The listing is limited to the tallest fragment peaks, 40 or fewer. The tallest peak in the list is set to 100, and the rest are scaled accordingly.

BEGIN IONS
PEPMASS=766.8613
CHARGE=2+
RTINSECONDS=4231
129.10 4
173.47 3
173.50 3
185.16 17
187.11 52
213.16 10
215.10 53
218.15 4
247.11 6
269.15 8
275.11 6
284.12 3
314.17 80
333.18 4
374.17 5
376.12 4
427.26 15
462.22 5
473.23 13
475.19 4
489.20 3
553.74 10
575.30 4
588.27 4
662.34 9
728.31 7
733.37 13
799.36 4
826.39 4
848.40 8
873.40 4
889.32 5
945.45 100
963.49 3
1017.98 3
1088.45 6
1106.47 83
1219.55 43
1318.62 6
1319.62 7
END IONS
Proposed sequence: DVVIC[Carboxymethyl]PDASLEDAK
Confidence: 99%
PTMs: carboxymethylation on C5
Elemental formula: C64H105N15O26S
Calculated monoisotopic mass: 1531.7076 Da
From protein: Parkinson disease protein 7 homolog (PARK7, Q0R678)
Protein positions: 49-62
Measured neutral mass: 1531.708 Da
Assignments:
945.45 y9
1106.47 y10
314.17 b3
215.10 b2
187.11 a2
1219.55 y11
185.16 VI-CO internal
427.26 b4
733.37 y7
473.23 y9++
213.16 VI internal
553.74 y10++
662.34 y6
848.40 y8
1319.62 y12 isotope
1318.62 y12
1088.45 y10-H2O
247.11 IC[Carboxymethyl]-CO internal
275.11 IC[Carboxymethyl] internal
462.22 y4
374.17 VIC[Carboxymethyl] internal
129.10 y1-H2O
218.15 y2
588.27 b5
575.30 y5
333.18 y3
284.12 PDA internal

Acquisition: Sample source (organism): Sus scrofa. Sample conditions: material: vocal fold; treatment: native (not decellularized). Proteolysis was carried out with trypsin. The spectra were recorded on Orbitrap Fusion.